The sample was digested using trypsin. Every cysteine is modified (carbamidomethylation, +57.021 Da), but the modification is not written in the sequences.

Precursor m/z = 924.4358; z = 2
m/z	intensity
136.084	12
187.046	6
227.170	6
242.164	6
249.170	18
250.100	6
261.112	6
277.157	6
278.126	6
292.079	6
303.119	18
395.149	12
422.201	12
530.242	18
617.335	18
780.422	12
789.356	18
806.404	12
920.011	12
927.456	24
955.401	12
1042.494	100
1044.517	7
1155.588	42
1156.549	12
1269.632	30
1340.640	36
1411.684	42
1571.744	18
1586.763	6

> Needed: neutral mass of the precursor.
Taking the proton mass 1.00728 off the m/z and then multiplying by 2 gives 1846.857 Da.

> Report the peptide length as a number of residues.
15 amino acid residues.

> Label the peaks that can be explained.
y8 1042.494, y12 1411.684, y9 1155.588, y11 1340.640, y10 1269.632, y7 927.456, a2 249.170, internal-CAA 303.119, b7-NH3 789.356, y13 1571.744, y5 617.335, y6 780.422, b7 806.404, b13 1586.763, b2 277.157

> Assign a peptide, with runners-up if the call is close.
YLCAANIDFYNQLDK
Certainty: almost certain, 99%

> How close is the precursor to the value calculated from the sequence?
The error is +0.6 ppm relative to the theoretical m/z of 924.4353.

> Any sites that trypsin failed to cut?
Count: 0.

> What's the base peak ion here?
The signal at m/z 1042.494 corresponds to y8, namely the last 8 residues (DFYNQLDK), charge 1+.

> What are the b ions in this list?
b2, b7 and b13.